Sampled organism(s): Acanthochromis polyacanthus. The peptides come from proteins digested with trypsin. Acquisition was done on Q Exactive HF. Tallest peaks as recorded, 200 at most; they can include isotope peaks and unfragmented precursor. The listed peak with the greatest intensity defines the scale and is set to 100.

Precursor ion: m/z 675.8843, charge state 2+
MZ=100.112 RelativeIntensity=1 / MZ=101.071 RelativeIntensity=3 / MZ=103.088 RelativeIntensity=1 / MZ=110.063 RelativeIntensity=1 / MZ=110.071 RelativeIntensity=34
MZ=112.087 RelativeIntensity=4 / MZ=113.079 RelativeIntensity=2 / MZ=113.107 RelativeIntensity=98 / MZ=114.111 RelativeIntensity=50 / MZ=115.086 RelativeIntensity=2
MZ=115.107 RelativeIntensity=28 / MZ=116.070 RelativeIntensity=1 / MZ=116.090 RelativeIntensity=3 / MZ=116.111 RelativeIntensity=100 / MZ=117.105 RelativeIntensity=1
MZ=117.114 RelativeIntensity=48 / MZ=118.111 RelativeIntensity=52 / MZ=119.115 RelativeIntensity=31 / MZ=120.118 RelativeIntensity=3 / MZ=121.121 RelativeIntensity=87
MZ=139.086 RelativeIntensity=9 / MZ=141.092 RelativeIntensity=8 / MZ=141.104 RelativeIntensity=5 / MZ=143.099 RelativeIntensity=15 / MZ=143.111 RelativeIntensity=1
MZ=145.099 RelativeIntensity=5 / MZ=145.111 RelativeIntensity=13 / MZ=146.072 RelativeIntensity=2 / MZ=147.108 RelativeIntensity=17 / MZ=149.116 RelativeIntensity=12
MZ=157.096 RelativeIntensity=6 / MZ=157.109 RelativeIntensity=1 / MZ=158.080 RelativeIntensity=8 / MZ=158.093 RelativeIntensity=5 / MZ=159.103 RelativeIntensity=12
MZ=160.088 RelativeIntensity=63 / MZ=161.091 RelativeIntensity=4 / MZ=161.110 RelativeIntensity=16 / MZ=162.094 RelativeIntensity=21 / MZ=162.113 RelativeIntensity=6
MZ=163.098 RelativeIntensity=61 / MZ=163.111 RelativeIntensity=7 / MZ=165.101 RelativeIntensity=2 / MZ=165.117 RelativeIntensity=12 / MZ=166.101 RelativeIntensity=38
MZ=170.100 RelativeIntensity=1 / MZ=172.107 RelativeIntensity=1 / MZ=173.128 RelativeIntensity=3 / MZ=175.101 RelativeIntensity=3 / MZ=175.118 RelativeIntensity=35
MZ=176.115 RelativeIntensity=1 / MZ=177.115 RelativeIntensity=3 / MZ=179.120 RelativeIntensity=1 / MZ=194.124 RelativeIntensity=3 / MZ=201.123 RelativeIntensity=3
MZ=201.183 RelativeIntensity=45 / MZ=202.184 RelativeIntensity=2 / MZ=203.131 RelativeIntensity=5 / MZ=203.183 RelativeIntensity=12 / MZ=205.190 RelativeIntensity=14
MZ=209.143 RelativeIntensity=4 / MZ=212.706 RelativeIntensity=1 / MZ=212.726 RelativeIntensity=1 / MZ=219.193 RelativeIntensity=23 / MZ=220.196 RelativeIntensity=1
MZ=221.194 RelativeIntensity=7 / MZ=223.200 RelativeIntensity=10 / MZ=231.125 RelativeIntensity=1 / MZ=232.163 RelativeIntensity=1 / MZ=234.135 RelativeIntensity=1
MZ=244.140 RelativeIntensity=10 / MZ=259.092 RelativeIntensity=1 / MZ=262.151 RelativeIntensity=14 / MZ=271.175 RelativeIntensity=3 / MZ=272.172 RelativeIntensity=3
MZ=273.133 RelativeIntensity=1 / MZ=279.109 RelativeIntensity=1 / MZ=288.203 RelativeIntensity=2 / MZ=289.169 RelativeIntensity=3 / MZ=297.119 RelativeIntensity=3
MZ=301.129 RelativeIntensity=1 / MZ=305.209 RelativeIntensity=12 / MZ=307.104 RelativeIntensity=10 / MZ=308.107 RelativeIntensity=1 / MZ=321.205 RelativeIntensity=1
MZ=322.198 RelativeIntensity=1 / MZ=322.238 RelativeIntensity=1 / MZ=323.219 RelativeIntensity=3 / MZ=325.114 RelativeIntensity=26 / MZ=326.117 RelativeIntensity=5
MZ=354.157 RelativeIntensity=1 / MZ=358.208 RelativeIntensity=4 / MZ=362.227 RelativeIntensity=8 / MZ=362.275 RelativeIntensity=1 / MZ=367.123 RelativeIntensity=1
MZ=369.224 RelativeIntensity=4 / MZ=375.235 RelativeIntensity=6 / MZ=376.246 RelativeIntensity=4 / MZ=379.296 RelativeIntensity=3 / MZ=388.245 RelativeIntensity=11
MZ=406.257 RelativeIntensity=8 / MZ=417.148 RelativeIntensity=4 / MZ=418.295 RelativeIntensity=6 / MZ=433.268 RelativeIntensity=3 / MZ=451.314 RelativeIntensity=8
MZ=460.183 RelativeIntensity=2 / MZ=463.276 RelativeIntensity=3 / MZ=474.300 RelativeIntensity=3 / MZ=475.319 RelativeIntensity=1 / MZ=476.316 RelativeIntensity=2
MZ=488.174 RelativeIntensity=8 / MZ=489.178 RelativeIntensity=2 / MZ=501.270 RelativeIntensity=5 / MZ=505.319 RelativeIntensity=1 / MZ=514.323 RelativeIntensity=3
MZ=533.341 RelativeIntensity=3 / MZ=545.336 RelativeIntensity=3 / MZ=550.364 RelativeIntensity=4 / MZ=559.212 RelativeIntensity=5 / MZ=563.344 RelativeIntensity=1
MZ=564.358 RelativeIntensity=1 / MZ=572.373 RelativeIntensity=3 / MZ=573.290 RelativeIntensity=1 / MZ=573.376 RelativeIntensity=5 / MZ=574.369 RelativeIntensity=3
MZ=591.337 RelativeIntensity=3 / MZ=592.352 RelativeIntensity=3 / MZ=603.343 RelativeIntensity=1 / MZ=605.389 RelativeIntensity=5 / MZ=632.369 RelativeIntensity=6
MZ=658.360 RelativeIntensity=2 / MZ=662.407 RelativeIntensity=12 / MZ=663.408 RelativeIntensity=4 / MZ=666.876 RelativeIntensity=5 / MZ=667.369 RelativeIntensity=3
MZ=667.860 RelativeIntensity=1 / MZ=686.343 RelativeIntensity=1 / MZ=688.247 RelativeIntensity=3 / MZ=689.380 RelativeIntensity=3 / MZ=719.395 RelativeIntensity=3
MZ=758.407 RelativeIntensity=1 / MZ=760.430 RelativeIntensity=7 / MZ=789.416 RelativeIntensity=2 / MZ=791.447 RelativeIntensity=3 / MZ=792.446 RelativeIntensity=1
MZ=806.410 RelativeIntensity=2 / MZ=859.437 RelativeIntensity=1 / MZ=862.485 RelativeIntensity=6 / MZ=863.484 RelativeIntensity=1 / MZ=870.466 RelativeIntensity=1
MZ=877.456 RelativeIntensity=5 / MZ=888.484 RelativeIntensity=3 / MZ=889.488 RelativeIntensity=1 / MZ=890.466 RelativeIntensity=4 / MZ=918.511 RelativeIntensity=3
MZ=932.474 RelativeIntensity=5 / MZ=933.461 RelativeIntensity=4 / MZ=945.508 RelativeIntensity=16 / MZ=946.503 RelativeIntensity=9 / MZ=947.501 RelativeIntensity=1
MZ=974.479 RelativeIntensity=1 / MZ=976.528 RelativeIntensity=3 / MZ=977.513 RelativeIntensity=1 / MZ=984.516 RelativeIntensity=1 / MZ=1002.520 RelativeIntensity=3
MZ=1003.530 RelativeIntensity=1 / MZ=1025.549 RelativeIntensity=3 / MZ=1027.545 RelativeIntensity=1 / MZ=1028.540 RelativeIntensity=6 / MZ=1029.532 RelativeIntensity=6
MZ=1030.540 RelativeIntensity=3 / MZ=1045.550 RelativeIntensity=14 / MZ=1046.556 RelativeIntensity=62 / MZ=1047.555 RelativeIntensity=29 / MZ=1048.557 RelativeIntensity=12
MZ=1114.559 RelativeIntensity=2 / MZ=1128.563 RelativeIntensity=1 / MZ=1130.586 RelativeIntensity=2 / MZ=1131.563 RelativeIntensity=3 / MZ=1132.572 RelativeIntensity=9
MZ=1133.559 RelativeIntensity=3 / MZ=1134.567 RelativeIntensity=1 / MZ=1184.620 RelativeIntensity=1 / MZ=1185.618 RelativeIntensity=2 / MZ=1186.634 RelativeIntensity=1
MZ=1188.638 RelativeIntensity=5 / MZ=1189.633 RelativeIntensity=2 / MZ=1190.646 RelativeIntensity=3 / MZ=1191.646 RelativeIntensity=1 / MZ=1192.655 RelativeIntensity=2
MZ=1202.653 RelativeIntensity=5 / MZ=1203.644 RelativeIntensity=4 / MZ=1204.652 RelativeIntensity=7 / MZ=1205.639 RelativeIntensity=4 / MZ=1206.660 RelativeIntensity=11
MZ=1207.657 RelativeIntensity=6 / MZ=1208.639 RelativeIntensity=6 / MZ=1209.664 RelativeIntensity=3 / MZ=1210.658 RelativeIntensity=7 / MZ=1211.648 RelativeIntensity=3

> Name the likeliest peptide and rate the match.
{"[iTRAQ8plex]-TGQQSAVSIR": "99%"}

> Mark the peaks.
101.071: Imm-Q; 112.087: Imm-R-NH3; 113.107: reporter ion; 114.111: reporter ion; 115.107: reporter ion; 116.111: reporter ion; 117.105: reporter ion; 117.114: reporter ion; 118.111: reporter ion; 119.115: reporter ion; 120.118: reporter ion; 121.121: reporter ion; 157.109: y1-H2O; 158.093: y1-NH3; 175.118: y1; 271.175: y2-NH3; 288.203: y2; 305.209: cleaved tag; 358.208: y3-NH3; 375.235: y3; 406.257: b1; 463.276: b2; 474.300: y4; 545.336: y5; 563.344: a3; 591.337: b3; 632.369: y6; 666.876: precursor-H2O^2; 667.369: precursor-NH3^2; 719.395: b4; 760.430: y7; 870.466: y8-H2O; 877.456: b6; 888.484: y8; 889.488: y8+i; 945.508: y9; 946.503: y9+i; 947.501: y9+2i; 976.528: b7; 1045.550: b8-H2O

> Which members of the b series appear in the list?
b1, b2, b3, b4, b6 and b7.

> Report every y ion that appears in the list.
y1, y2, y3, y4, y5, y6, y7, y8 and y9.

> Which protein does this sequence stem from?
Cold shock domain-containing protein E1 (A0A3Q1FA37), residues 568 to 577 (other genes whose proteins hold it: 5).

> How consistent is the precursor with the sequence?
Error in ppm: -2.2 (calculated m/z 675.8858).